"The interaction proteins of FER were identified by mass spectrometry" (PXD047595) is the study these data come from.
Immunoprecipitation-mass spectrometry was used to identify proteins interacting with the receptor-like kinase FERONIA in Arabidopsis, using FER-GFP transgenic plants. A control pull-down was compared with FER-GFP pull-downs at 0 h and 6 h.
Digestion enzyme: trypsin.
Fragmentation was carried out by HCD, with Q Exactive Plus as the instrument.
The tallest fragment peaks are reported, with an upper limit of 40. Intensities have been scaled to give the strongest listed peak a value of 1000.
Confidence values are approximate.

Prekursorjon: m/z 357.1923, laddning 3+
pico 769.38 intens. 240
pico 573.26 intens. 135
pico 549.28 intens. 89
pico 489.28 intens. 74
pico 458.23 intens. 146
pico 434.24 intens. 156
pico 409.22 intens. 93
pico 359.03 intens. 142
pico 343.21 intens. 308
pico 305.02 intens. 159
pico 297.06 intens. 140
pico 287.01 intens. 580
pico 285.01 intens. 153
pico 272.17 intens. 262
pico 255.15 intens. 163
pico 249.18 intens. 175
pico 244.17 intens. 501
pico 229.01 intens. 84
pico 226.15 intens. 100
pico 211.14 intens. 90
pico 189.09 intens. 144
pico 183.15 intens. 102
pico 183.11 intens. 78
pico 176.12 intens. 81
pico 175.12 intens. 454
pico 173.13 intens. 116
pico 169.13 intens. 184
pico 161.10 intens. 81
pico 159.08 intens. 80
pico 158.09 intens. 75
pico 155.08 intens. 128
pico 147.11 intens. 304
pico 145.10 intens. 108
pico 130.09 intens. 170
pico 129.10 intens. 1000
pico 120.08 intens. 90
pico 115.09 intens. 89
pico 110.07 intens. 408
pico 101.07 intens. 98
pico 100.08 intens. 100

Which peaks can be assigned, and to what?
ion	m/z
y(1) +R	175.12
y(2) +P	272.17
y(3) +A	343.21
y(4) +D	458.23
y(5) +D	573.26
y(7) +PV	769.38
y(1)-NH3	158.09
y(2)-NH3	255.15
b(2)-H2O	155.08
a(2)	145.10

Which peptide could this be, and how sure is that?
- ATKPVDDAPR, 99%